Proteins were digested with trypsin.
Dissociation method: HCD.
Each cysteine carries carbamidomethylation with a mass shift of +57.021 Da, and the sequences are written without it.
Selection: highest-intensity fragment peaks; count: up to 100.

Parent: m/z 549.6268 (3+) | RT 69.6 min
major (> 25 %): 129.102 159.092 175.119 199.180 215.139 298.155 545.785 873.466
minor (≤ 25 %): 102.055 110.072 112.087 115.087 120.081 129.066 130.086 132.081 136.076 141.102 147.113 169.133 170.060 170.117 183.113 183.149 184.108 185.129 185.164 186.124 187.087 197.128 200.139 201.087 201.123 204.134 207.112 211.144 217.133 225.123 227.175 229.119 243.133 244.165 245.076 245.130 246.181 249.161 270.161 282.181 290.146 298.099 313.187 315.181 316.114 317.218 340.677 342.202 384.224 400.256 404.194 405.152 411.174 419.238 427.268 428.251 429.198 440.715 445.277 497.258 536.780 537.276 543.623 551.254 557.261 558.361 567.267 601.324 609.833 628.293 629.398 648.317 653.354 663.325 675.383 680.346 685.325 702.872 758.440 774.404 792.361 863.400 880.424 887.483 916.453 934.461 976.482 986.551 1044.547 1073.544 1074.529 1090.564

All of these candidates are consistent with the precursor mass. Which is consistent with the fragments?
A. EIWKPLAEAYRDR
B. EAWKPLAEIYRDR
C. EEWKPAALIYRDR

A, that is, EIWKPLAEAYRDR. Ion types: b and y; matched: 13 for A, 4 for B and 3 for C.

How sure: almost certain
Matched peaks: a1 at 102.055, R-NH3 immonium at 112.087, Y immonium at 136.076, W immonium at 159.092, y1 at 175.119, a2 at 215.139, b2-H2O at 225.123, b2 at 243.133, internal PLA at 282.181, y2 at 290.146, y5++ at 340.677, b6++ at 384.224, y7++ at 440.715, y8++ at 497.258, y9-H2O++ at 536.780, y9-NH3++ at 537.276, prec-H2O+++ at 543.623, y9++ at 545.785, y10++ at 609.833, y5-NH3 at 663.325, y5 at 680.346, y11++ at 702.872, y6-NH3 at 792.361, y7-NH3 at 863.400, y7 at 880.424, y8-NH3 at 976.482, y9-NH3 at 1073.544, y9 at 1090.564